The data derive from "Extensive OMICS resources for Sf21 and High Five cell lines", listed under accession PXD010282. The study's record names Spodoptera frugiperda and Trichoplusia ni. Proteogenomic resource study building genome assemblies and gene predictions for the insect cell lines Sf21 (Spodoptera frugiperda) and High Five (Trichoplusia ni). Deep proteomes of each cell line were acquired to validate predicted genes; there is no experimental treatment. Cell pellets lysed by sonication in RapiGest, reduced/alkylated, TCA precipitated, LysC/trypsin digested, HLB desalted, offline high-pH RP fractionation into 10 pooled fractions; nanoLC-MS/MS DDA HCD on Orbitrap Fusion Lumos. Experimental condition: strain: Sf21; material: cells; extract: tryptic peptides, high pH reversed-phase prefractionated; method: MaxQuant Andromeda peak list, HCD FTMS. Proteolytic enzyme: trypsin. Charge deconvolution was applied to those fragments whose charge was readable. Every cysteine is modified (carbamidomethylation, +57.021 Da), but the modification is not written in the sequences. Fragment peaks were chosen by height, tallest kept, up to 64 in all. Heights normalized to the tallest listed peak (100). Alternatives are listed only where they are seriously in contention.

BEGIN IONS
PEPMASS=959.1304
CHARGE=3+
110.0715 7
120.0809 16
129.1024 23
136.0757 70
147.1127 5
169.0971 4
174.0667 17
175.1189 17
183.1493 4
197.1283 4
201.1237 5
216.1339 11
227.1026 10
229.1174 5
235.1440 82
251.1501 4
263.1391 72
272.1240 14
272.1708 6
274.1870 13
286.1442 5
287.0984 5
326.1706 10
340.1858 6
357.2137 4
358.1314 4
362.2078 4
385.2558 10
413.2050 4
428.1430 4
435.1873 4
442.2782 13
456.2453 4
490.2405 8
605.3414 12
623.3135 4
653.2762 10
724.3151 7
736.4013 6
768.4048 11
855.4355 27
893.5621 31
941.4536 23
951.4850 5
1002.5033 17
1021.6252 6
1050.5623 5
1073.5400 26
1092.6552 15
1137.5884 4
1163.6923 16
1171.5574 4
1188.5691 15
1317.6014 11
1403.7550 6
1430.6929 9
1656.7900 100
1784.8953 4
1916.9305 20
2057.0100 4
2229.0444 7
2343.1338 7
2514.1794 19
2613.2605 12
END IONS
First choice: VYVGDLGN[Deamidated]NASKPELEDAFSYYGPLR (confidence 0.60); VYVGDLGNN[Deamidated]ASKPELEDAFSYYGPLR (confidence 0.35)
Positional isomers that this scan does not fully resolve.
Protein's organism: Spodoptera frugiperda
Fragment matches, taking the likeliest candidate: F immonium (120.0809); Y immonium (136.0757); y1 (175.1189); int DL-CO (201.1237); int SK (216.1339); int PE (227.1026); int DL (229.1174); a2 (235.1440); b2 (263.1391); int VGD (272.1240); int GN[Deamidated]N (287.0984); int PEL (340.1858); b3 (362.2078); y3 (385.2558); int YVGD (435.1873); y4 (442.2782); y5 (605.3414); y6 (768.4048); y7 (855.4355); y8 (1002.5033); y9 (1073.5400); y10 (1188.5691); y11 (1317.6014); y12 (1430.6929); y14 (1656.7900); y15 (1784.8953); y18 (2057.0100); y20 (2229.0444); y23 (2514.1794); y24 (2613.2605)